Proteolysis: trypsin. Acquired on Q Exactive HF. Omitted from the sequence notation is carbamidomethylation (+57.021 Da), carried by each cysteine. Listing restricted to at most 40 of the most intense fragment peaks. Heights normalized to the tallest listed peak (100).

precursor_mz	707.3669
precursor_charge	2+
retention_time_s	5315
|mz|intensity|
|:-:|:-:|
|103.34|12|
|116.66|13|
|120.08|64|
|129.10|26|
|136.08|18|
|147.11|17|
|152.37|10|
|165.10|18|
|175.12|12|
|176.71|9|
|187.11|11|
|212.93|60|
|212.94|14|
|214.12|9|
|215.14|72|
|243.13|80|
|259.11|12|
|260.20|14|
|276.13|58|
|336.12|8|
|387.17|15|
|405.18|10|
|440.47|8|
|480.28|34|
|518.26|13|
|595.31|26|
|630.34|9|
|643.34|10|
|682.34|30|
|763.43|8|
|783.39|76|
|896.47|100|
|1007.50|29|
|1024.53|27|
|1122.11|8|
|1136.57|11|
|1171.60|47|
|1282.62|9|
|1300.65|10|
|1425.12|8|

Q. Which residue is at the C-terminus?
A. K, that is, lysine.

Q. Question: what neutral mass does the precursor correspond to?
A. Result 1412.719 Da; calc: (m/z − 1.00728) × 2.

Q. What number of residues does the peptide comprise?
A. 12 residues in total.

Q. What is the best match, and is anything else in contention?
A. LEFQLTSDGYLK
Conf.: 0.99

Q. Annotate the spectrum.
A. 147.11 is y1 +K; 260.20 is y2 +L; 480.28 is y4 +GY; 595.31 is y5 +D; 682.34 is y6 +S; 783.39 is y7 +T; 896.47 is y8 +L; 1024.53 is y9 +Q; 1171.60 is y10 +F; 1300.65 is y11 +E; 243.13 is b2 +LE; 518.26 is b4 +FQ; 129.10 is y1-18; 1007.50 is y9-17; 1282.62 is y11-18; 215.14 is a2; 276.13 is internal FQ; 336.12 is internal DGY; 387.17 is internal EFQ-18; 405.18 is internal EFQ; 120.08 is imm. F; 136.08 is imm. Y

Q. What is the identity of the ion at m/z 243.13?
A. m/z: 243.13 | Ion: b2 | Description: the first 2 residues (LE), charge 1+